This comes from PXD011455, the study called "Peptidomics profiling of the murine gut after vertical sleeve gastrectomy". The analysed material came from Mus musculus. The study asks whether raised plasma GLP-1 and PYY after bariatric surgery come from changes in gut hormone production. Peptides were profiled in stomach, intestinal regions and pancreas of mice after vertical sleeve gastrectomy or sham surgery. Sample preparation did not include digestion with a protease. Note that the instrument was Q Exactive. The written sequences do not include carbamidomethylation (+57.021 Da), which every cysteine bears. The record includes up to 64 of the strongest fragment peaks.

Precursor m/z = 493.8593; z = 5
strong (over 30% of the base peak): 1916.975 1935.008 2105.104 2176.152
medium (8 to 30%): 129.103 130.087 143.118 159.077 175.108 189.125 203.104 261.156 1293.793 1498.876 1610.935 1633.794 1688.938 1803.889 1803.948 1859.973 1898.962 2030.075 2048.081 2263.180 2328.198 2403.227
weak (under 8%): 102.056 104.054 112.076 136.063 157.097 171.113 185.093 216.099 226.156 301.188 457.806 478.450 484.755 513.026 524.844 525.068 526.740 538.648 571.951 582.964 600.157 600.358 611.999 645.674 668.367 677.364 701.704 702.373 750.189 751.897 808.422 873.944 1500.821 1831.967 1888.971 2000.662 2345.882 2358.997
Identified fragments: 189.125: y2; 1293.793: y12; 1688.938: y15; 1935.008: y17; 645.674: y17+++; 2048.081: y18; 2105.104: y19; 702.373: y19+++; 2176.152: y20; 2263.180: y21; 203.104: b2; 171.113: y2-H2O; 2030.075: y18-H2O; 185.093: b2-H2O; 175.108: a2; 159.077: SA internal; 216.099: SAG internal; 102.056: immonium E; 104.054: immonium M
Ranked matches: {"TTSAGIMDHEEARRKHTGGKILG": "90%"}
Modified residues: none
Calculated mass: 2464.2605 Da
Bonds covered: 8 of 22
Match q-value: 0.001
Organism: Mus musculus
Measured neutral mass: 2464.260 Da
Order taken from the database: M7-D8, H9-E11, A12-I21, L22-G23